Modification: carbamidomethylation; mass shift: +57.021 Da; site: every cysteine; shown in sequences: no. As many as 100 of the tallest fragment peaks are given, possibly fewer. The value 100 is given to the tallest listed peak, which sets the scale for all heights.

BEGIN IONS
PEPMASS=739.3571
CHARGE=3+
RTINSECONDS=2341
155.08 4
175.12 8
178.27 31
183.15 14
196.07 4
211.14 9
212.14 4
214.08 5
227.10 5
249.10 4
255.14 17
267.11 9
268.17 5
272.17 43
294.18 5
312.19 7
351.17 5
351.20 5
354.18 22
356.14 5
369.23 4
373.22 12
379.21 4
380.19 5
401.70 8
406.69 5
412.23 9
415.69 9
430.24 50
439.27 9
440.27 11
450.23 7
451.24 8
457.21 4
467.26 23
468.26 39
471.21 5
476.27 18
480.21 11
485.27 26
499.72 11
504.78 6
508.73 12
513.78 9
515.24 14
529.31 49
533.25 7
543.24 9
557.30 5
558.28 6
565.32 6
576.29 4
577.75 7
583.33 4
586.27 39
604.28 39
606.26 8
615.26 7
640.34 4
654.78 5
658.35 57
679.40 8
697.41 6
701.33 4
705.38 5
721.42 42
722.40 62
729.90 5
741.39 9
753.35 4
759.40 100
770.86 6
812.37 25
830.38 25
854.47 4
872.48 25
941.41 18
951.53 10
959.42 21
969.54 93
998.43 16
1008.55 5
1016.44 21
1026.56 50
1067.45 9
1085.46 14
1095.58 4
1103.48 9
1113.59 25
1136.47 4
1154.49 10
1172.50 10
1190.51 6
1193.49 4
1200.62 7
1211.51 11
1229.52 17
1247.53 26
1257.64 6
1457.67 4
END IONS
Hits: {"EHLH(ox)APEEGSSGPLTEVGTPR": "strong, 90%"}
Theoretical neutral mass: 2215.0505 Da
Precursor mass error: -0.5 ppm
Share of listed intensity explained: 74%
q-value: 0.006
Protein: DNA replication licensing factor MCM3 (MCM3, P24279)
Order not fixed by the main ion series: E1-H2
Annotated peaks:
y_7 759.40
y_9 969.54
y_6 658.35
y_4 430.24
y_10 1026.56
y_5 529.31
y_2 272.17
b_5 604.28
b_5-H2O 586.27
y_9++ 485.27
b_12 1247.53
y_11 1113.59
b_7 830.38
b_7-H2O 812.37
y_8 872.48
b_9 1016.44
b_8 959.42
b_8-H2O 941.41
y_9-H2O++ 476.27
b_12-H2O 1229.52
y_2-NH3 255.14
b_9-H2O 998.43
b_10-H2O 1085.46
internal-PL-CO 183.15
b_4-H2O 515.24
y_3 373.22
b_9++ 508.73
b_8++ 480.21
b_9-H2O++ 499.72
y_9-H2O 951.53
b_11-H2O 1172.50
y_10++ 513.78
b_10-H2O++ 543.24
y_4-H2O 412.23
b_10 1103.48
b_7++ 415.69
y_7-H2O 741.39
internal-PL 211.14
b_2 267.11
y_1 175.12
y_12 1200.62
internal-PLT 312.19
b_12-H2O++ 615.26
b_4 533.25
b_11 1190.51
y_13 1257.64
y_10-H2O++ 504.78
b_15-H2O++ 770.86
y_10-H2O 1008.55
b_6++ 351.17
internal-PEE 356.14
y_11++ 557.30
b_7-H2O++ 406.69
internal-PE 227.10
b_8-H2O++ 471.21
b_3 380.19
internal-PLT-H2O 294.18
internal-GPL 268.17
internal-GP 155.08
b_2-H2O 249.10
y_8-H2O 854.47
y_6-H2O 640.34
b_6 701.33
a_5 576.29
y_11-H2O 1095.58
b_14 1457.67

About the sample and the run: Species: Saccharomyces cerevisiae. The sample: run type: fraction series; material: purified MCM2-7 double hexamer-Sld3/Sld7 protein complex; treatment: BS3 crosslinking; dose: 5 mM BS3; extract: tryptic peptides, size exclusion enriched crosslinked peptides; fraction: SEC fraction 9. Proteolysis: trypsin. Measurements were performed with Orbitrap Fusion Lumos as the instrument.